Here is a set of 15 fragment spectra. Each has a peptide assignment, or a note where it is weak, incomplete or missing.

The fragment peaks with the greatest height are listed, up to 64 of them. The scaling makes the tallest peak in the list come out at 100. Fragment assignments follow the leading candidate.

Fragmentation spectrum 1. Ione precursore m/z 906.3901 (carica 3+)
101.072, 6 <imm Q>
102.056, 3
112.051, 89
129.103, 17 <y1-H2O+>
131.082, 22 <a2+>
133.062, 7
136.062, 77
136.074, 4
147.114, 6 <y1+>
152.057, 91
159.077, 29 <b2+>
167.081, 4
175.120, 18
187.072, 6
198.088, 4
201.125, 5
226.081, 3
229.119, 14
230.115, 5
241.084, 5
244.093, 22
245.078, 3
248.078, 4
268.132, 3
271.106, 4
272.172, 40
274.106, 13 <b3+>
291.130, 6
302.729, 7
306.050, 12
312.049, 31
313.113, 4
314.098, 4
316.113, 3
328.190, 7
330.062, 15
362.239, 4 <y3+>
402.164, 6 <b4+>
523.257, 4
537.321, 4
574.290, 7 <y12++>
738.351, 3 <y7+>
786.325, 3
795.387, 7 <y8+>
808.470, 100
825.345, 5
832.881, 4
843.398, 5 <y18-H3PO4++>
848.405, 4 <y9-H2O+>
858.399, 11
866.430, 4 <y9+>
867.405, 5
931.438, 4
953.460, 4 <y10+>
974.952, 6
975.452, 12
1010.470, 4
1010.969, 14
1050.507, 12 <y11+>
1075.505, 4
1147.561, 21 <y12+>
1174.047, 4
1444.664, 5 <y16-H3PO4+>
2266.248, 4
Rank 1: SADQSTAGDTQIGNGS(ph)PPSAGSSSDSKK
Assignment confidence: probable, 85%
Elemental formula: C103H170N33O51P
Mass error: +0.9 ppm
Taxon: Neurospora crassa
Observed mass: 2716.148 Da

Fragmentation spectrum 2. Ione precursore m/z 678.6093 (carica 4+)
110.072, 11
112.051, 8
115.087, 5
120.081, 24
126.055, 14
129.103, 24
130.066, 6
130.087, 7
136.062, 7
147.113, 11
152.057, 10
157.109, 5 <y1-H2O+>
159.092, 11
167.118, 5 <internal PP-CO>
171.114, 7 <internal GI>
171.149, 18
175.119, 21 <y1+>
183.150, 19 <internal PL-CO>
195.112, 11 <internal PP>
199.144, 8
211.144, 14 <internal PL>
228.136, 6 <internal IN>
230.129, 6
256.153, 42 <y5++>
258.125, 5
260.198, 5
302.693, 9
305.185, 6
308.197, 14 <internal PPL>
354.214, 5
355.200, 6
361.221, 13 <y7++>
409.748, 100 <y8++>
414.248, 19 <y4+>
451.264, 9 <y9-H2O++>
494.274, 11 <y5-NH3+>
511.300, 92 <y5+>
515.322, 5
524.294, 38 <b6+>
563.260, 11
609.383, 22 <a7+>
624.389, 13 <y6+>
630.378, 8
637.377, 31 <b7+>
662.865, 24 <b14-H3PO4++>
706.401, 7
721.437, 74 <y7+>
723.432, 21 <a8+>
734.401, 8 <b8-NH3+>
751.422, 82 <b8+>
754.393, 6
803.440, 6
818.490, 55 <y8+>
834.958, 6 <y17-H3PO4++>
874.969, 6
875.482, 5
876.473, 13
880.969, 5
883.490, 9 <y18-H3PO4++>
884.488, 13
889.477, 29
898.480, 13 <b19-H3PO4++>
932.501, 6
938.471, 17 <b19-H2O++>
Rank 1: RGPVGGINPPPGRS(ph)PTTATPPLPPAAR
Assignment confidence: favoured, 75%
Alternative assignments: RGPVGGINPPPGRSPTTAT(ph)PPLPPAAR (outside chance, 10%)
Taxon: Neurospora crassa
Observed mass: 2710.408 Da

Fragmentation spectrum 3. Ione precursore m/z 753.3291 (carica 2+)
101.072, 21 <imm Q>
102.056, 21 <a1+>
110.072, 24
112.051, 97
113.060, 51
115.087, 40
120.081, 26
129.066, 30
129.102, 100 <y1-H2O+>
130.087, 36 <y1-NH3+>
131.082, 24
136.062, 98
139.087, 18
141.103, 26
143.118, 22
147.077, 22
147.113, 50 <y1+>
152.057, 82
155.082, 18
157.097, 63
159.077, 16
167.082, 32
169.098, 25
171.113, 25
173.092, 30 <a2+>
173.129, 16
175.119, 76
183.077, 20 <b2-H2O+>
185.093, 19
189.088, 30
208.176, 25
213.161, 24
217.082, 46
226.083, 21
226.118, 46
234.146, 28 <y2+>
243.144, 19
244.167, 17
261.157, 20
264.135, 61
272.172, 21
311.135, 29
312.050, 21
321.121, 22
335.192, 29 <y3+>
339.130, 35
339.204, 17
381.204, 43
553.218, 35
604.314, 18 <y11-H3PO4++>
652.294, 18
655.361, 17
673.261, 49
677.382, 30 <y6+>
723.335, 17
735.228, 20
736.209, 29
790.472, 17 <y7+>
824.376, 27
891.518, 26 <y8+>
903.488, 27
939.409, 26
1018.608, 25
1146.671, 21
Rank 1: EASS(ph)C(cam)TLTQLTSK
Assignment confidence: uncertain, 60%
Alternative assignments: EAS(ph)SC(cam)TLTQLTSK (outside chance, 25%)
Taxon: Neurospora crassa
Observed mass: 1504.644 Da

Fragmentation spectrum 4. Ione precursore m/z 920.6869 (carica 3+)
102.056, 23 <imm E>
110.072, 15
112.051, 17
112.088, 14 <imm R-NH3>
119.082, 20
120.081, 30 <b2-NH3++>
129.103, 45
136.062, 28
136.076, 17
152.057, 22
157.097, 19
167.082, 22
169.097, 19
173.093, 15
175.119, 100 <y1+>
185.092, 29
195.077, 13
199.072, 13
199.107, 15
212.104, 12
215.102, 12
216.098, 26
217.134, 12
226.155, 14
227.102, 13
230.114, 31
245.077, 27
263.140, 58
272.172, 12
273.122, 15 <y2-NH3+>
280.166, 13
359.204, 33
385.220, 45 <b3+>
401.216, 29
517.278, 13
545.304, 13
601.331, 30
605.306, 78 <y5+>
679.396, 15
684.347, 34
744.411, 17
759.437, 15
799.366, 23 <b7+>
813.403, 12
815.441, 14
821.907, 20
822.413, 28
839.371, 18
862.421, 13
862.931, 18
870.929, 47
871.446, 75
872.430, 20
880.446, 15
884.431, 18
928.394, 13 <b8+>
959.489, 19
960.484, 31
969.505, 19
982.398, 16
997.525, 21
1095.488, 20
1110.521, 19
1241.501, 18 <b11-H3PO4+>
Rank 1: RVEPSDDEDS(ph)EVDEDENDPFADR
Assignment confidence: probable, 90%
Elemental formula: C107H159N30O54P
Mass error: +1.2 ppm
Taxon: Neurospora crassa
Observed mass: 2759.039 Da

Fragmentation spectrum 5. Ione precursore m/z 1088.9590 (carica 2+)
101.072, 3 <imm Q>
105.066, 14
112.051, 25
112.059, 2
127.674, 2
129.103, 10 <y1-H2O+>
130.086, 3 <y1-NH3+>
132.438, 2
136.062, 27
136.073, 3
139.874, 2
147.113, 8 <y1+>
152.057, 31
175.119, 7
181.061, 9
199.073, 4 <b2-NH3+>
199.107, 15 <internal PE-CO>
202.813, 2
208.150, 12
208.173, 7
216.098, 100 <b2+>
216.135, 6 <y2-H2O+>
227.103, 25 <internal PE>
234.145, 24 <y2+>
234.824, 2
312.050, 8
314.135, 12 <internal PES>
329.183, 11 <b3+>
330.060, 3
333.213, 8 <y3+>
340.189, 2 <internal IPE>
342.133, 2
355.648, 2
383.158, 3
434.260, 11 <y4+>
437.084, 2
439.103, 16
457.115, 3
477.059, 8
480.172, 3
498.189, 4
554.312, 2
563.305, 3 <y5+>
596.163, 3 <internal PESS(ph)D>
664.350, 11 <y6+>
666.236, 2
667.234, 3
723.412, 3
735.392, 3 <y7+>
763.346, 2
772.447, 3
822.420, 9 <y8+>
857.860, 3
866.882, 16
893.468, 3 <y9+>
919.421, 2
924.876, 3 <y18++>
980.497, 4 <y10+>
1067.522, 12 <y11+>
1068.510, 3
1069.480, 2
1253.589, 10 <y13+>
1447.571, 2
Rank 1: SQIPESS(ph)DGESSASATETVSK
Assignment confidence: uncertain, 50%
Alternative assignments: SQIPES(ph)SDGESSASATETVSK (uncertain, 45%)
Taxon: Neurospora crassa
Observed mass: 2175.903 Da

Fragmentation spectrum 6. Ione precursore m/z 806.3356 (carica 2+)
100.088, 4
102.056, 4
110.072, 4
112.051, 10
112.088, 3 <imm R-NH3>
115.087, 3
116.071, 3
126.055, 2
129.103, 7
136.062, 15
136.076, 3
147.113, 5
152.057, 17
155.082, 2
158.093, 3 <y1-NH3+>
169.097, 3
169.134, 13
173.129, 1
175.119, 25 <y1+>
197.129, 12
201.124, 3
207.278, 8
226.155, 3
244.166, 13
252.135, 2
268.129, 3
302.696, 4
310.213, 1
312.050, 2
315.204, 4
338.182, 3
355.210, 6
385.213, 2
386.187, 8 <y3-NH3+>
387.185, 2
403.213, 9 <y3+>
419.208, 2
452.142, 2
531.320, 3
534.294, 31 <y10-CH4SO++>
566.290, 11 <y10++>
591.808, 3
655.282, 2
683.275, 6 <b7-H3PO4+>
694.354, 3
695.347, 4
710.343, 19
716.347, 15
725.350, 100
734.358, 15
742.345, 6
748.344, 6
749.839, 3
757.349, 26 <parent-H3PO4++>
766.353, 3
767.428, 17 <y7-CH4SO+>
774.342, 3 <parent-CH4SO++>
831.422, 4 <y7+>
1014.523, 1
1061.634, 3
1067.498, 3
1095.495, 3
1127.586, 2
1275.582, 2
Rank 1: (pyro)-QSS(ph)DSGRPM(ox)AIPMR
Assignment confidence: favoured, 70%
Alternative assignments: (pyro)-QS(ph)SDSGRPM(ox)AIPMR (outside chance, 20%)
Taxon: Neurospora crassa
Observed mass: 1610.657 Da

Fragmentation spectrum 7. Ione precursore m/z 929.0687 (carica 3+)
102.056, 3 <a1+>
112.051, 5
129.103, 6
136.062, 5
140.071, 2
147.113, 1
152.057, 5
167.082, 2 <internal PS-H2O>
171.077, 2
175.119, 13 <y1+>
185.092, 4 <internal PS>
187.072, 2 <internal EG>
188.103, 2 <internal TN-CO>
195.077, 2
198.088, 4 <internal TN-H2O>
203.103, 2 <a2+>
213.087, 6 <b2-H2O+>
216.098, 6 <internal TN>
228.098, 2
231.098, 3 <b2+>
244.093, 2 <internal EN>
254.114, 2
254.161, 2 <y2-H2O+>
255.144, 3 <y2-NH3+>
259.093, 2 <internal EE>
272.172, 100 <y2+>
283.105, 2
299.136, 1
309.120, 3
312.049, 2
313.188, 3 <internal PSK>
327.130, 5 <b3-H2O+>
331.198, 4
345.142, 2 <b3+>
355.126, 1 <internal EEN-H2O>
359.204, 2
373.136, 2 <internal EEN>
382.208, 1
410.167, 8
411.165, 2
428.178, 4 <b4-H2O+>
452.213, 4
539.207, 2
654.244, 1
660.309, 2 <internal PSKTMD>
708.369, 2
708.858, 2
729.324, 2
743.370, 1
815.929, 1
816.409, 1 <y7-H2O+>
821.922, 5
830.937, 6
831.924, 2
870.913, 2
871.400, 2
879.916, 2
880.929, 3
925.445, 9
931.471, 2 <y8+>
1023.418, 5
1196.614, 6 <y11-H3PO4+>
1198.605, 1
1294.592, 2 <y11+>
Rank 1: ETNTEGGEEENTSIPVS(ph)PSKTMDPR
Assignment confidence: favoured, 80%
Observed mass: 2784.184 Da

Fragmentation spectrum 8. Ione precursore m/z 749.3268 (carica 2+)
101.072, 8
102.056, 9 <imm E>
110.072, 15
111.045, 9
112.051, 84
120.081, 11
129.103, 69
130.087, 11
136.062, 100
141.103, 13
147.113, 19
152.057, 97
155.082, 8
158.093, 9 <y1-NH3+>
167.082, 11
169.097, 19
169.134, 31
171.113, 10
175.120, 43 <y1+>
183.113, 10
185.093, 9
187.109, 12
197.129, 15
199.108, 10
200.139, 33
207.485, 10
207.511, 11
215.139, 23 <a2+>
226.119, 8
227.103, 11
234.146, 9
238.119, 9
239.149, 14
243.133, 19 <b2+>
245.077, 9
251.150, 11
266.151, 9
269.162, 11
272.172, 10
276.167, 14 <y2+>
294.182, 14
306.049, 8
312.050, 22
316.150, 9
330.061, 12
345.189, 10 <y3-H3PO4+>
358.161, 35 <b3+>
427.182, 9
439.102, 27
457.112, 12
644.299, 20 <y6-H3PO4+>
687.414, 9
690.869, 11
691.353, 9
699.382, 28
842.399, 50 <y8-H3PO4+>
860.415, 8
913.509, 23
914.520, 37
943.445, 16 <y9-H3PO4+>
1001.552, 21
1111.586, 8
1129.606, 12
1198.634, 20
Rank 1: IEDVTPTPSDS(ph)TR
Assignment confidence: favoured, 70%
Alternative assignments: IEDVTPTPS(ph)DSTR (outside chance, 15%); IEDVT(ph)PTPSDSTR (outside chance, 5%); IEDVTPT(ph)PSDSTR (outside chance, 5%)
Taxon: Neurospora crassa
Observed mass: 1496.639 Da

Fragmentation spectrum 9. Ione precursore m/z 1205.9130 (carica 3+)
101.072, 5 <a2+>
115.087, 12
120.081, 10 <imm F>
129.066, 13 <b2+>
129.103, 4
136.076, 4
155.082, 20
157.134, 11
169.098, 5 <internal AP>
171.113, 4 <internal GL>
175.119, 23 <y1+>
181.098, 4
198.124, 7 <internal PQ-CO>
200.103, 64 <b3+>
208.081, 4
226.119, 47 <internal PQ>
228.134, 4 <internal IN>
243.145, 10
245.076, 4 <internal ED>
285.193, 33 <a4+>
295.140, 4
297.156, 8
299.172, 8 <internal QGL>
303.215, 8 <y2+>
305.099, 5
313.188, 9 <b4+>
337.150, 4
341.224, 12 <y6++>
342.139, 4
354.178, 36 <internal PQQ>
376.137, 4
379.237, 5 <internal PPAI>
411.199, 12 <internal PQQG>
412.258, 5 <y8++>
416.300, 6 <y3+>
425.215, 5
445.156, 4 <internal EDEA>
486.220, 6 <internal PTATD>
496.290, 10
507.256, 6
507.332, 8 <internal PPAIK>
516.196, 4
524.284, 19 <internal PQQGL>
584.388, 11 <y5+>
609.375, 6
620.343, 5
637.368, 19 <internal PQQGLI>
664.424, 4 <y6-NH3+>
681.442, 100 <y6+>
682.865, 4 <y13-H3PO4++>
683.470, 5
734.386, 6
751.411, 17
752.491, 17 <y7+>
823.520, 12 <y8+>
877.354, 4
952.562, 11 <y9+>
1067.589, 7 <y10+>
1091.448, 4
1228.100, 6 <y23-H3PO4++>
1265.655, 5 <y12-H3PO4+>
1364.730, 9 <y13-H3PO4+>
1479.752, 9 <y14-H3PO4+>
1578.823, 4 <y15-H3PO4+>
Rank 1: AGAIPQQGLINPTATDFEDVDVS(ph)EDEAAPPAIKR
Assignment confidence: secure, 99%
Elemental formula: C153H244N41O58P
Mass error: +0.8 ppm
Taxon: Neurospora crassa
Observed mass: 3614.717 Da

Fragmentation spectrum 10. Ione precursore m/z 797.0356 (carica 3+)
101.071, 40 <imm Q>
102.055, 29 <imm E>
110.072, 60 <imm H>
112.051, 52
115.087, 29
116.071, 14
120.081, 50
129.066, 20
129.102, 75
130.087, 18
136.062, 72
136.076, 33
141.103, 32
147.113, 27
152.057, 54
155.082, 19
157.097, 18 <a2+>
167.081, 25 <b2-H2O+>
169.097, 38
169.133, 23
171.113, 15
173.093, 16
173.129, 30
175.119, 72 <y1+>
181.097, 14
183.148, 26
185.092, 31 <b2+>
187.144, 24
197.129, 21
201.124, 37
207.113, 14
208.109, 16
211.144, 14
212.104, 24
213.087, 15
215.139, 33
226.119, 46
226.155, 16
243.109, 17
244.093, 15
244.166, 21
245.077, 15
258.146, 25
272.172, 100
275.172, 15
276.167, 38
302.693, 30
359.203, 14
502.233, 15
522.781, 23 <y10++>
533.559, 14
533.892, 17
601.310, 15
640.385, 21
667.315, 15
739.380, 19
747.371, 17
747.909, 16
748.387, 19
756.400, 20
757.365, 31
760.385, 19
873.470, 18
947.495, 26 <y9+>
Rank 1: SPLGSGHET(ph)PQSSPPSSVIMTGR
Assignment confidence: outside chance, 25%
Alternative assignments: S(ph)PLGSGHETPQSSPPSSVIMTGR (outside chance, 15%); SPLGSGHETPQSS(ph)PPSSVIMTGR (outside chance, 10%); SPLGSGHETPQS(ph)SPPSSVIMTGR (outside chance, 5%)
Observed mass: 2388.085 Da

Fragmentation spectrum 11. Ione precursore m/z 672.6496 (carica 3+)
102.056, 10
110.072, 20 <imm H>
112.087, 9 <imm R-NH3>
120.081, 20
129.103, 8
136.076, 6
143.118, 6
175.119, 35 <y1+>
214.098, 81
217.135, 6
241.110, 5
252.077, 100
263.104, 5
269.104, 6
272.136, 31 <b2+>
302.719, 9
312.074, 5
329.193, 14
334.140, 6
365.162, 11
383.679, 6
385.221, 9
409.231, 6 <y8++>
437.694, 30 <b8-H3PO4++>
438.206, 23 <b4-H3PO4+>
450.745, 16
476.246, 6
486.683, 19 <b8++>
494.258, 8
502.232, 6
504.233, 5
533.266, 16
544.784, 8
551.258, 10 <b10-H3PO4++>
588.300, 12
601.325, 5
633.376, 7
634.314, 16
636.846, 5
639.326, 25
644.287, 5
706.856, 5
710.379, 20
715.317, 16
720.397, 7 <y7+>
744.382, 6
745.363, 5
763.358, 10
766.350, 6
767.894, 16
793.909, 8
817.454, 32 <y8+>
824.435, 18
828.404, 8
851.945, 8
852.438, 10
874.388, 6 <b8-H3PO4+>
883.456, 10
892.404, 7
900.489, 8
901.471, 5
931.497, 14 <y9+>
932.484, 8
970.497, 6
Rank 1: RDPS(ph)PSHDINPSTAASKR
Assignment confidence: favoured, 80%
Alternative assignments: RDPSPS(ph)HDINPSTAASKR (outside chance, 10%)
Taxon: Neurospora crassa
Observed mass: 2014.927 Da

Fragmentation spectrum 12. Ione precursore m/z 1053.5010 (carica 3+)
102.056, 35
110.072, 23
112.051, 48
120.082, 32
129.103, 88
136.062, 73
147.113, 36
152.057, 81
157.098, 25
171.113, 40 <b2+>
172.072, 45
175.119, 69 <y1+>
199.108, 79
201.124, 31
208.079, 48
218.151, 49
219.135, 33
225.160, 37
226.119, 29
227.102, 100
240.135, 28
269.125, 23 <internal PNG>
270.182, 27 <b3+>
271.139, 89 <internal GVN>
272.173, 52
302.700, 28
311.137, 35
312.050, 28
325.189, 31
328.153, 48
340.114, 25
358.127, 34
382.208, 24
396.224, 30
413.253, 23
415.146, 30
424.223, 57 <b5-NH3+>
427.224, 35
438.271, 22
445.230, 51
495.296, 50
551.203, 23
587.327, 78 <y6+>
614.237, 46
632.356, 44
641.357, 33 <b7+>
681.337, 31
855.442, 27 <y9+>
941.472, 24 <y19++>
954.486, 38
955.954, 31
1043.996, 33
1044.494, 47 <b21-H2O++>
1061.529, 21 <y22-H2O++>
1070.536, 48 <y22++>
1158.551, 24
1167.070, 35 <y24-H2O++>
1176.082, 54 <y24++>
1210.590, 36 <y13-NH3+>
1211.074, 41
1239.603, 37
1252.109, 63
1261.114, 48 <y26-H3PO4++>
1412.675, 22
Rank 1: LGVNGVTS(ph)PNGSNSNLRPSSSPTGPNGVQAGR
Assignment confidence: uncertain, 50%
Alternative assignments: LGVNGVTSPNGSNSNLRPSSS(ph)PTGPNGVQAGR (outside chance, 15%); LGVNGVTSPNGS(ph)NSNLRPSSSPTGPNGVQAGR (outside chance, 10%)
Observed mass: 3157.481 Da

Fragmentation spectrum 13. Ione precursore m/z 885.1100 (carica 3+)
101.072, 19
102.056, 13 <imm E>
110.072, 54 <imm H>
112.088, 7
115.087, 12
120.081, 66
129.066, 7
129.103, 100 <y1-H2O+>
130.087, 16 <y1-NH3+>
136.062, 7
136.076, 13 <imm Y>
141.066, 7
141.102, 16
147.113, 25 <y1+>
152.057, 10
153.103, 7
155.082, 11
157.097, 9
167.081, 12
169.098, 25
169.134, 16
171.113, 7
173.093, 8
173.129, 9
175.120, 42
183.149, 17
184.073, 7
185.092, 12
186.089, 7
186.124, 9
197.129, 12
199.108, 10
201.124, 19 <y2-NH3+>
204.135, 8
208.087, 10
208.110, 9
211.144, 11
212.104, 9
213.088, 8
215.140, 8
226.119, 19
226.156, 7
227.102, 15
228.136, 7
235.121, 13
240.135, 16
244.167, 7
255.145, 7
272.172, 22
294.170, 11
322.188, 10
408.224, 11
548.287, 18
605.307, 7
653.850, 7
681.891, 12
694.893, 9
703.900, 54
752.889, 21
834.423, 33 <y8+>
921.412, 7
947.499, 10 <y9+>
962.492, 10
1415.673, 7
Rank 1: KLTDY(ph)KSSPHVEAAVIPETTSTAK
Assignment confidence: uncertain, 45%
Alternative assignments: KLTDYKSS(ph)PHVEAAVIPETTSTAK (outside chance, 10%)
Observed mass: 2652.308 Da

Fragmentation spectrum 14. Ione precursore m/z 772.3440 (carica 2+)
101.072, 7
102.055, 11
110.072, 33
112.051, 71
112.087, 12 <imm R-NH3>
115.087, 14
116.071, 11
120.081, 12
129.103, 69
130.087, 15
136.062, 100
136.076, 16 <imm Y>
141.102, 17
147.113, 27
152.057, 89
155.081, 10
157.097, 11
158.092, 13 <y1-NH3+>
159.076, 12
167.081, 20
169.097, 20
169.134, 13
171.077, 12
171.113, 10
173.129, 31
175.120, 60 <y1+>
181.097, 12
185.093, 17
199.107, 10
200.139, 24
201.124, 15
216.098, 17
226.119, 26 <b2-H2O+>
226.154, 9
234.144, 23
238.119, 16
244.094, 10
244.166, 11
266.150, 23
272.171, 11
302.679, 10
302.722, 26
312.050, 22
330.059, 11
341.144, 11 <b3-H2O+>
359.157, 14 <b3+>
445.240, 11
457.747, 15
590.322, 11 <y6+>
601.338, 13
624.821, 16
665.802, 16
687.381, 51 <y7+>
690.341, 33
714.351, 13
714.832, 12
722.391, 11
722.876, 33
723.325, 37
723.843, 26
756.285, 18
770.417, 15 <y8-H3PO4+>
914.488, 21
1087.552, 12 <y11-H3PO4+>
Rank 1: KDDGPYT(ph)PGLSASR
Assignment confidence: probable, 90%
Elemental formula: C62H99N18O26P
Mass error: +1.2 ppm
Taxon: Neurospora crassa
Observed mass: 1542.673 Da

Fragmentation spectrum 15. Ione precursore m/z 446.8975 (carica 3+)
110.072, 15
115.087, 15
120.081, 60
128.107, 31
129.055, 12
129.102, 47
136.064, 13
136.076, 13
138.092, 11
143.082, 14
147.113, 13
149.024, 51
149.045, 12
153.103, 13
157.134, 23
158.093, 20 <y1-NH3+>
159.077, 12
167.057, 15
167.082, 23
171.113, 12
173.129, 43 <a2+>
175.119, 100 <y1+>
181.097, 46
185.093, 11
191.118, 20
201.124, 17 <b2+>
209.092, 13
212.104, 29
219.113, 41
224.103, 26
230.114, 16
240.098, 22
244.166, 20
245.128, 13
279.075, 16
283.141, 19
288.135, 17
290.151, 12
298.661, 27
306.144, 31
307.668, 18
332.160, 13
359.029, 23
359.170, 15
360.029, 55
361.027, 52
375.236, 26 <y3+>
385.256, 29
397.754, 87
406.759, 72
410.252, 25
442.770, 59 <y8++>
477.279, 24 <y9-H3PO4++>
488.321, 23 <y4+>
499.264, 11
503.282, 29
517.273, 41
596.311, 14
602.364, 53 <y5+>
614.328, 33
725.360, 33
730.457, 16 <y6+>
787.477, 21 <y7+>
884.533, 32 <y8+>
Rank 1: VTSS(ph)PGKNLSIR
Assignment confidence: probable, 90%
Alternative assignments: VTS(ph)SPGKNLSIR (outside chance, 5%)
Elemental formula: C53H96N17O21P
Mass error: +0.2 ppm
Taxon: Neurospora crassa
Observed mass: 1337.671 Da

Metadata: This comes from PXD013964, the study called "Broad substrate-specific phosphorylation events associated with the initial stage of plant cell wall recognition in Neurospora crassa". The sample was taken from Neurospora crassa. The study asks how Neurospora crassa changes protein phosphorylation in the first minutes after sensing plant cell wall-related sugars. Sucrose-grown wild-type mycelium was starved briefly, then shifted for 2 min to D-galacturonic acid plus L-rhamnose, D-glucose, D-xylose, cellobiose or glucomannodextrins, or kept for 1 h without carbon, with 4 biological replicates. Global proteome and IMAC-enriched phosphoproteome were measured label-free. Proteins were digested with trypsin. The instrument in this experiment was Q Exactive.